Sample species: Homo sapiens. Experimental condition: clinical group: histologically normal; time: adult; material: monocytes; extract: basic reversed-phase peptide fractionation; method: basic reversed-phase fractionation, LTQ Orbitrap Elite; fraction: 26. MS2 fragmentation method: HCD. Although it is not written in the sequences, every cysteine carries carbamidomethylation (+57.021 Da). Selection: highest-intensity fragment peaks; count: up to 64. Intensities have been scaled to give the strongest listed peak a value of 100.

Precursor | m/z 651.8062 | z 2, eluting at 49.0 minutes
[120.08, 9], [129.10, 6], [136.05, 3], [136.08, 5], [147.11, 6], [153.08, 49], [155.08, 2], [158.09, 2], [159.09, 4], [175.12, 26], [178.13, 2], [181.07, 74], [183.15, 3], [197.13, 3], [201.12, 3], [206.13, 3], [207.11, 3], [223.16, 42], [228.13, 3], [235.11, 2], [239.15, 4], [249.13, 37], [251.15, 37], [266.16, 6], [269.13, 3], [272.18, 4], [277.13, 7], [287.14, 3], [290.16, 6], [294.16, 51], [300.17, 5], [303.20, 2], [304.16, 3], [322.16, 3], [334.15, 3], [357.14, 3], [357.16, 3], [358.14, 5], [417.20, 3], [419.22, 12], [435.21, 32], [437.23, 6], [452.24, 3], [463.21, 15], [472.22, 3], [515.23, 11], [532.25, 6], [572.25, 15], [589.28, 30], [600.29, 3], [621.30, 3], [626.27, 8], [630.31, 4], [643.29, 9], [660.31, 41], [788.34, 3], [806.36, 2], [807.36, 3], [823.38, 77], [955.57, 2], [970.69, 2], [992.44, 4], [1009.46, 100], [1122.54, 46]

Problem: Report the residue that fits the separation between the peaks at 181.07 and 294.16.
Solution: The interval measures 113.09 and matches leucine or isoleucine (L/I), residue mass 113.08.

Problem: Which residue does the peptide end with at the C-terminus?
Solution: That is arginine (R).

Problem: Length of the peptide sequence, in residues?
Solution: 10 residues long.

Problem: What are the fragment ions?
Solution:
y1 175.12
y2 304.16
y4 532.25
y5 589.28
y6 660.31
y7 823.38
y8 1009.46
y9 1122.54
b1 181.07
b2 294.16
y1-NH3 158.09
y2-NH3 287.14
y4-NH3 515.23
y5-NH3 572.25
y7-NH3 806.36
a1 153.08
a2 266.16
a3 452.24
internal-GP 155.08
internal-YA-CO 207.11
internal-YA 235.11
internal-LW-CO 272.18
internal-LW 300.17
internal-AGPM 357.16
internal-PME 358.14
immonium Y 136.08
immonium W 159.09

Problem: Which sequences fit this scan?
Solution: [Carbamyl]-HLWYAGPMER 99%

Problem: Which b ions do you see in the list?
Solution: b1 and b2.